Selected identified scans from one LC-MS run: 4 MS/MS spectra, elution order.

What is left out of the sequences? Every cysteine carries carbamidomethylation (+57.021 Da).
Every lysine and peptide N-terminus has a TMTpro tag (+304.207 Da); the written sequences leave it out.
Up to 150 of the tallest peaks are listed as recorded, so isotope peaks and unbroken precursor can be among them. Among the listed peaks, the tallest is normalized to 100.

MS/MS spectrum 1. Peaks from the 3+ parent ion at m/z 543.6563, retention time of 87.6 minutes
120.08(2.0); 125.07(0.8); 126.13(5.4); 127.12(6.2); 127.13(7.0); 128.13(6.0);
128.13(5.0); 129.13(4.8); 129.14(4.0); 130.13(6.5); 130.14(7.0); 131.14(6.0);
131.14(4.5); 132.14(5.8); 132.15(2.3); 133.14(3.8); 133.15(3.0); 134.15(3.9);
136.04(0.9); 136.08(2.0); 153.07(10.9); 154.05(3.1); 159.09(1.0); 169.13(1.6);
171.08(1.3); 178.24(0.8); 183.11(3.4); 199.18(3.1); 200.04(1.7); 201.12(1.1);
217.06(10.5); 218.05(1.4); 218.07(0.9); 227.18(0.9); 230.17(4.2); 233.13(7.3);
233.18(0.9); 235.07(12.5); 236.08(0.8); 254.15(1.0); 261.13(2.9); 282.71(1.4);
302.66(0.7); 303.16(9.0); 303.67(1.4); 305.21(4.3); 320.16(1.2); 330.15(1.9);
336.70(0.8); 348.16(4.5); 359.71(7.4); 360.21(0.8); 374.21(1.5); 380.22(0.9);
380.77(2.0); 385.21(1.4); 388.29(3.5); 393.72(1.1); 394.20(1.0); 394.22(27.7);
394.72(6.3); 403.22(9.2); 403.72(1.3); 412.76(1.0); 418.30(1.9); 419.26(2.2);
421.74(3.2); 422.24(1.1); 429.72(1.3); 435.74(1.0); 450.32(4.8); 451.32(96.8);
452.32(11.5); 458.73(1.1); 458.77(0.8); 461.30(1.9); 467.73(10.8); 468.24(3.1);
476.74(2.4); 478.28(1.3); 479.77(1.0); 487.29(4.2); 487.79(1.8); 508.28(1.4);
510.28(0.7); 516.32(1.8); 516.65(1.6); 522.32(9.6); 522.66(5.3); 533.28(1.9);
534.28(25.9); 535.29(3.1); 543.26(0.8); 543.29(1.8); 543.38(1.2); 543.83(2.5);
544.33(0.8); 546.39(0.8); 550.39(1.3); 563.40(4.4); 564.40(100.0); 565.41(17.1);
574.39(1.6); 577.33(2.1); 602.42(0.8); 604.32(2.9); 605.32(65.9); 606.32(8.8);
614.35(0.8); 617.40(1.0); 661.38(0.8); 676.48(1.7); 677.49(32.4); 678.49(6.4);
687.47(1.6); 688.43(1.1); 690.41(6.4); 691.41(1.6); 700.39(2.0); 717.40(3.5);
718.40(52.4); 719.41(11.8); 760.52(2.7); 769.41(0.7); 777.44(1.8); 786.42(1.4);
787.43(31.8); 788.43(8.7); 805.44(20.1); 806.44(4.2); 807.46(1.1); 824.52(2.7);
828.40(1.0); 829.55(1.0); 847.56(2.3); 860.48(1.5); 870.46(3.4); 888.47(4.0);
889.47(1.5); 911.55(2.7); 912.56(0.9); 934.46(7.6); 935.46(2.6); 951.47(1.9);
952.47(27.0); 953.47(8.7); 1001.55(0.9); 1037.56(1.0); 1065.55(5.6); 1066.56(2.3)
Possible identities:
1. NDALSM(+15.99)IIK [0.99]
Intensity explained: 79%; Residues whose order the peaks leave open: none
Ions assigned:
126.13 → tag reporter
127.12 → tag reporter
127.13 → tag reporter
128.13 → tag reporter
128.13 → tag reporter
129.13 → tag reporter
129.14 → tag reporter
130.13 → tag reporter
130.14 → tag reporter
131.14 → tag reporter
131.14 → tag reporter
132.14 → tag reporter
132.15 → tag reporter
133.14 → tag reporter
133.15 → tag reporter
134.15 → tag reporter
183.11 → LS-H2O internal
199.18 → II-CO internal
201.12 → LS internal
217.06 → SM(+15.99)-H2O internal
218.07 → SM(+15.99)-H2O internal+i
227.18 → II internal
233.13 → M(+15.99)I-CO internal
235.07 → SM(+15.99) internal
236.08 → SM(+15.99) internal+i
261.13 → M(+15.99)I internal
282.71 → y(2)(2+)
305.21 → whole tag
330.15 → LSM(+15.99)-H2O internal
348.16 → LSM(+15.99) internal
374.21 → M(+15.99)II internal
380.77 → y(4)-CH4SO(2+)
412.76 → y(4)(2+)
419.26 → b(1)
451.32 → y(1)
452.32 → y(1)+i
522.32 → precursor-CH4SO(3+)
522.66 → precursor-CH4SO(3+)+i
534.28 → b(2)
535.29 → b(2)+i
546.39 → y(2)-H2O
564.40 → y(2)
565.41 → y(2)+i
577.33 → a(3)
605.32 → b(3)
606.32 → b(3)+i
677.49 → y(3)
678.49 → y(3)+i
690.41 → a(4)
691.41 → a(4)+i
700.39 → b(4)-H2O
718.40 → b(4)
719.41 → b(4)+i
760.52 → y(4)-CH4SO
777.44 → a(5)
787.43 → b(5)-H2O
788.43 → b(5)-H2O+i
805.44 → b(5)
806.44 → b(5)+i
824.52 → y(4)
847.56 → y(5)-CH4SO
888.47 → b(6)-CH4SO
889.47 → b(6)-CH4SO+i
911.55 → y(5)
912.56 → y(5)+i
934.46 → b(6)-H2O
935.46 → b(6)-H2O+i
952.47 → b(6)
953.47 → b(6)+i
1001.55 → b(7)-CH4SO
1037.56 → a(7)
1065.55 → b(7)
1066.56 → b(7)+i

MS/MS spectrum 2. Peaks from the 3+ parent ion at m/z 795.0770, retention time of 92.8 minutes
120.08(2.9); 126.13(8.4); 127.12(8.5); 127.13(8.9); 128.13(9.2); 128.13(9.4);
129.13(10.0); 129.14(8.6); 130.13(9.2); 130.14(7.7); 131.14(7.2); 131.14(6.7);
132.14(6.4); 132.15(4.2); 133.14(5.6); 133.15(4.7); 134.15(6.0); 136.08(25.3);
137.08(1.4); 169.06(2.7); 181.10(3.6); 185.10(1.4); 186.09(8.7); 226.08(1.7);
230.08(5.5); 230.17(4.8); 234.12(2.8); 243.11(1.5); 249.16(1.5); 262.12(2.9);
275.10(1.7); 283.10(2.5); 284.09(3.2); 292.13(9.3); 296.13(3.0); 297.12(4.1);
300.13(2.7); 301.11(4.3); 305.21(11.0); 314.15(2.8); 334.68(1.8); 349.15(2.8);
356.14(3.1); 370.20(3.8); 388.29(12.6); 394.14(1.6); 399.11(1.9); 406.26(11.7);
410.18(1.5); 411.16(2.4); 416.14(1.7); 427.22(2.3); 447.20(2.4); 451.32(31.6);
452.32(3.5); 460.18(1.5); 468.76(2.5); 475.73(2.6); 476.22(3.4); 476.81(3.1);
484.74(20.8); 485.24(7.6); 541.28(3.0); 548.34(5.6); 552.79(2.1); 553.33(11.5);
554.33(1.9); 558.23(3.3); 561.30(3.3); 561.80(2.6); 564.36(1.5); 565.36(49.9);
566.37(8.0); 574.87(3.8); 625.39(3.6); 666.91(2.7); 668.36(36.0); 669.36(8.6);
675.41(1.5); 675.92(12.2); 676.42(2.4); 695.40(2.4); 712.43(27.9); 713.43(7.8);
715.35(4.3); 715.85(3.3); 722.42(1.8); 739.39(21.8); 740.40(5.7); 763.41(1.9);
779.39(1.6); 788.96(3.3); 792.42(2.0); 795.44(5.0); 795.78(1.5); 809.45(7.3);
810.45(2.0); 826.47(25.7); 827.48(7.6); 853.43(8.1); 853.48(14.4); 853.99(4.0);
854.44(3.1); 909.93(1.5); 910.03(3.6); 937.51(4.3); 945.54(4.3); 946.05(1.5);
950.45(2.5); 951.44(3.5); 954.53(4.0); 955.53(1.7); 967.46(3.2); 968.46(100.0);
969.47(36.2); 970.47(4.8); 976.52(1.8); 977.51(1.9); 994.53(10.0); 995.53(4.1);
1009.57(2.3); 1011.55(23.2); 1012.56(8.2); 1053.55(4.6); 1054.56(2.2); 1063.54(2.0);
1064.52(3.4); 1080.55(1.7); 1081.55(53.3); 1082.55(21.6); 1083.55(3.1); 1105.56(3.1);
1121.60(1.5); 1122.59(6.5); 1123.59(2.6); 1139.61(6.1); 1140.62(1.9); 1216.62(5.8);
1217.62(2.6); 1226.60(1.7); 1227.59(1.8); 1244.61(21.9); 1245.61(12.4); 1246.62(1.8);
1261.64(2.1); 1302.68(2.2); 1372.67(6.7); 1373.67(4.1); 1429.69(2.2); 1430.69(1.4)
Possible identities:
1. TFDANDLYQGQNFNK [0.99]
Intensity explained: 80%; Taxon: Homo sapiens; Residues whose order the peaks leave open: none
Ions assigned:
120.08 → imm(F)
126.13 → tag reporter
127.12 → tag reporter
127.13 → tag reporter
128.13 → tag reporter
128.13 → tag reporter
129.13 → tag reporter
129.14 → tag reporter
130.13 → tag reporter
130.14 → tag reporter
131.14 → tag reporter
131.14 → tag reporter
132.14 → tag reporter
132.15 → tag reporter
133.14 → tag reporter
133.15 → tag reporter
134.15 → tag reporter
136.08 → imm(Y)
137.08 → imm(Y)+i
186.09 → AN internal
230.08 → ND internal
234.12 → NF-CO internal
243.11 → QN internal
262.12 → NF internal
292.13 → YQ internal
300.13 → GQN internal
301.11 → DAN internal
305.21 → whole tag
314.15 → QGQ internal
349.15 → YQG internal
406.26 → b(1)
416.14 → DAND internal
447.20 → GQNF internal
451.32 → y(1)
452.32 → y(1)+i
548.34 → y(2)-NH3
553.33 → b(2)
554.33 → b(2)+i
565.36 → y(2)
566.37 → y(2)+i
668.36 → b(3)
669.36 → b(3)+i
695.40 → y(3)-NH3
712.43 → y(3)
713.43 → y(3)+i
739.39 → b(4)
740.40 → b(4)+i
809.45 → y(4)-NH3
810.45 → y(4)-NH3+i
826.47 → y(4)
827.48 → y(4)+i
853.43 → b(5)
854.44 → b(5)+i
937.51 → y(5)-NH3
950.45 → b(6)-H2O
951.44 → b(6)-NH3
954.53 → y(5)
955.53 → y(5)+i
968.46 → b(6)
969.47 → b(6)+i
970.47 → b(6)+2i
994.53 → y(6)-NH3
995.53 → y(6)-NH3+i
1011.55 → y(6)
1012.56 → y(6)+i
1053.55 → a(7)
1054.56 → a(7)+i
1063.54 → b(7)-H2O
1064.52 → b(7)-NH3
1081.55 → b(7)
1082.55 → b(7)+i
1083.55 → b(7)+2i
1122.59 → y(7)-NH3
1123.59 → y(7)-NH3+i
1139.61 → y(7)
1140.62 → y(7)+i
1216.62 → a(8)
1217.62 → a(8)+i
1226.60 → b(8)-H2O
1227.59 → b(8)-NH3
1244.61 → b(8)
1245.61 → b(8)+i
1246.62 → b(8)+2i
1302.68 → y(8)
1372.67 → b(9)
1373.67 → b(9)+i
1429.69 → b(10)
1430.69 → b(10)+i

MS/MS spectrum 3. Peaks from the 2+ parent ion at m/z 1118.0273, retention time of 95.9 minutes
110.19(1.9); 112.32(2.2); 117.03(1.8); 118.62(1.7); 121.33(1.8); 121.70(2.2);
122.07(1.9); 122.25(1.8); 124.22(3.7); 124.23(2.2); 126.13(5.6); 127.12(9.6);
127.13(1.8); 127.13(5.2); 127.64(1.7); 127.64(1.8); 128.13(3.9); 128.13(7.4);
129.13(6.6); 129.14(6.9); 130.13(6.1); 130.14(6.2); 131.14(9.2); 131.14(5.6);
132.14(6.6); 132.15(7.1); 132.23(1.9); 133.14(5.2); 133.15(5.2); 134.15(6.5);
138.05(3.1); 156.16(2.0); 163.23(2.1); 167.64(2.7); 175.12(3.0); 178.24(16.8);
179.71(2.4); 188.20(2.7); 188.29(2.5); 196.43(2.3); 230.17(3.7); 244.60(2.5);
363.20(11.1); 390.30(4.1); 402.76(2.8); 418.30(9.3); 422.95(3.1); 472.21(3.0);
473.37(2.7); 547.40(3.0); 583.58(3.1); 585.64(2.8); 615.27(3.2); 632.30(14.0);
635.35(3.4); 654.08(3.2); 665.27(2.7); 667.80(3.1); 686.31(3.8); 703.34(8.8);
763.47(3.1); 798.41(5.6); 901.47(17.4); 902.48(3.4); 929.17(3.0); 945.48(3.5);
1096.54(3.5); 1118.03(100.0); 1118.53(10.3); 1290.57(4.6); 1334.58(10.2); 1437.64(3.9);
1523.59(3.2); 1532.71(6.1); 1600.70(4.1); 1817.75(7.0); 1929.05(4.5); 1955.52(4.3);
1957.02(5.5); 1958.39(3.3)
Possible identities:
1. LGCYFCNDVVAPGDSTR [0.99]
Intensity explained: 73%; Taxon: Homo sapiens; Residues whose order the peaks leave open: G2-C3, C6-D8, P12-D14, S15-T16
Ions assigned:
126.13 → tag reporter
127.12 → tag reporter
127.13 → tag reporter
127.13 → tag reporter
128.13 → tag reporter
128.13 → tag reporter
129.13 → tag reporter
129.14 → tag reporter
130.13 → tag reporter
130.14 → tag reporter
131.14 → tag reporter
131.14 → tag reporter
132.14 → tag reporter
132.15 → tag reporter
133.14 → tag reporter
133.15 → tag reporter
134.15 → tag reporter
175.12 → y(1)
363.20 → y(3)
390.30 → a(1)
418.30 → b(1)
615.27 → y(6)-NH3
632.30 → y(6)
635.35 → b(3)
686.31 → y(7)-NH3
703.34 → y(7)
798.41 → b(4)
901.47 → y(9)
902.48 → y(9)+i
945.48 → b(5)
1118.03 → precursor(2+)
1118.53 → precursor(2+)+i
1290.57 → y(12)
1334.58 → b(8)
1437.64 → y(13)
1532.71 → b(10)
1600.70 → y(14)
1817.75 → y(16)

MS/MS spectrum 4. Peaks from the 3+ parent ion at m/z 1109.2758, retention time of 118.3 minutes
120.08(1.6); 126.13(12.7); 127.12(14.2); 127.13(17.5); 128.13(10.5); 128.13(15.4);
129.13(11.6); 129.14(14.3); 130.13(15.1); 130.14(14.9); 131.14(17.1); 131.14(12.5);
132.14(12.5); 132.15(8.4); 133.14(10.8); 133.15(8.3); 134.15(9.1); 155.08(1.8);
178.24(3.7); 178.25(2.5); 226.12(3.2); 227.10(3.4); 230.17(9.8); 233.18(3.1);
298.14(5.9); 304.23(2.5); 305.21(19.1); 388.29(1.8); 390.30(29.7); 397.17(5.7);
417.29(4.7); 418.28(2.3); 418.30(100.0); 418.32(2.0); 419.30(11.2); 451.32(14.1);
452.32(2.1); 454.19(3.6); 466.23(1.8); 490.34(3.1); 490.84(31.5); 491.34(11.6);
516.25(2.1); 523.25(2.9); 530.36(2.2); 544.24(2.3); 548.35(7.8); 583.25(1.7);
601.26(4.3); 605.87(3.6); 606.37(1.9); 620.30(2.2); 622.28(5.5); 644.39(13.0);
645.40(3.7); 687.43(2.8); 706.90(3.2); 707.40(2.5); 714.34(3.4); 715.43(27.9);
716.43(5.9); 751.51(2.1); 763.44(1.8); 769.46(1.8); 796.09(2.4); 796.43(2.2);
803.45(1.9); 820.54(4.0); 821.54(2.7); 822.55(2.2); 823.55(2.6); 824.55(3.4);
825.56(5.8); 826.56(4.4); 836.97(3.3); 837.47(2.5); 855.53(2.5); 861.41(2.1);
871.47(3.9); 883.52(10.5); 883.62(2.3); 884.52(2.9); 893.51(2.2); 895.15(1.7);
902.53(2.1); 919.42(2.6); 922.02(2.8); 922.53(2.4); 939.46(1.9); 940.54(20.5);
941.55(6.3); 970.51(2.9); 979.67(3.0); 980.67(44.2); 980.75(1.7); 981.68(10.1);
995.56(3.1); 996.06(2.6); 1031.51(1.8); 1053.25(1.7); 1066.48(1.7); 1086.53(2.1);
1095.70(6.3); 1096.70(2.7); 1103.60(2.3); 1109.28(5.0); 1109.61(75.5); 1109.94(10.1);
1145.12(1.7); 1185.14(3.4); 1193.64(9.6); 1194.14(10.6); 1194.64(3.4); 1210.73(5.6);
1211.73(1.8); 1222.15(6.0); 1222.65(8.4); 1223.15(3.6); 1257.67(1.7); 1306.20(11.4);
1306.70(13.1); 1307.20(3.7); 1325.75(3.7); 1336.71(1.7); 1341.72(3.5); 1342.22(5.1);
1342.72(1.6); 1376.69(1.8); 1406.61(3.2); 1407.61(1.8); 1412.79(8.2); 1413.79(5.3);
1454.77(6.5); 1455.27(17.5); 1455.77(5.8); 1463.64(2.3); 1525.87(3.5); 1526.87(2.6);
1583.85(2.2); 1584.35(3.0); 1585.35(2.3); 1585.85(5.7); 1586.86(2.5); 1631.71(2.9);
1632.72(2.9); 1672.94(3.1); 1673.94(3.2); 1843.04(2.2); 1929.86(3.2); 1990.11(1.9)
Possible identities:
1. IPEAPAGPPSDFGLFLSDDDPKK [0.99]
Intensity explained: 77%; Taxon: Homo sapiens; Residues whose order the peaks leave open: P2-E3, P9-D11
Ions assigned:
120.08 → imm(F)
126.13 → tag reporter
127.12 → tag reporter
127.13 → tag reporter
128.13 → tag reporter
128.13 → tag reporter
129.13 → tag reporter
129.14 → tag reporter
130.13 → tag reporter
130.14 → tag reporter
131.14 → tag reporter
131.14 → tag reporter
132.14 → tag reporter
132.15 → tag reporter
133.14 → tag reporter
133.15 → tag reporter
134.15 → tag reporter
155.08 → GP internal
226.12 → PAG internal
227.10 → PE internal
298.14 → PEA internal
305.21 → whole tag
390.30 → a(1)
397.17 → PPSD internal
418.30 → b(1)
419.30 → b(1)+i
451.32 → y(1)
452.32 → y(1)+i
466.23 → PEAPA internal
490.84 → y(3)(2+)
491.34 → y(3)(2+)+i
523.25 → PEAPAG internal
530.36 → PK internal
544.24 → PPSDF internal
548.35 → y(4)(2+)
601.26 → PPSDFG internal
605.87 → y(5)(2+)
606.37 → y(5)(2+)+i
644.39 → b(3)
645.40 → b(3)+i
687.43 → a(4)
706.90 → y(7)(2+)
707.40 → y(7)(2+)+i
715.43 → b(4)
716.43 → b(4)+i
763.44 → y(8)(2+)
836.97 → y(9)(2+)
837.47 → y(9)(2+)+i
855.53 → a(6)
883.52 → b(6)
883.62 → y(2)
884.52 → b(6)+i
893.51 → y(10)(2+)
922.02 → y(11)(2+)
922.53 → y(11)(2+)+i
940.54 → b(7)
941.55 → b(7)+i
980.67 → y(3)
981.68 → y(3)+i
995.56 → y(12)(2+)
996.06 → y(12)(2+)+i
1095.70 → y(4)
1096.70 → y(4)+i
1103.60 → precursor-NH3(3+)
1109.28 → precursor(3+)
1145.12 → y(15)(2+)
1193.64 → y(16)(2+)
1194.14 → y(16)(2+)+i
1194.64 → y(16)(2+)+2i
1210.73 → y(5)
1211.73 → y(5)+i
1222.15 → y(17)(2+)
1222.65 → y(17)(2+)+i
1223.15 → y(17)(2+)+2i
1257.67 → y(18)(2+)
1306.20 → y(19)(2+)
1306.70 → y(19)(2+)+i
1307.20 → y(19)(2+)+2i
1325.75 → y(6)
1336.71 → b(11)
1341.72 → y(20)(2+)
1342.22 → y(20)(2+)+i
1342.72 → y(20)(2+)+2i
1412.79 → y(7)
1413.79 → y(7)+i
1454.77 → y(22)(2+)
1455.27 → y(22)(2+)+i
1455.77 → y(22)(2+)+2i
1525.87 → y(8)
1526.87 → y(8)+i
1672.94 → y(9)
1673.94 → y(9)+i
1843.04 → y(11)
1990.11 → y(12)

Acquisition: Sample from Homo sapiens. Protein cleavage by trypsin. Instrument = Orbitrap Fusion Lumos; fragmentation = HCD.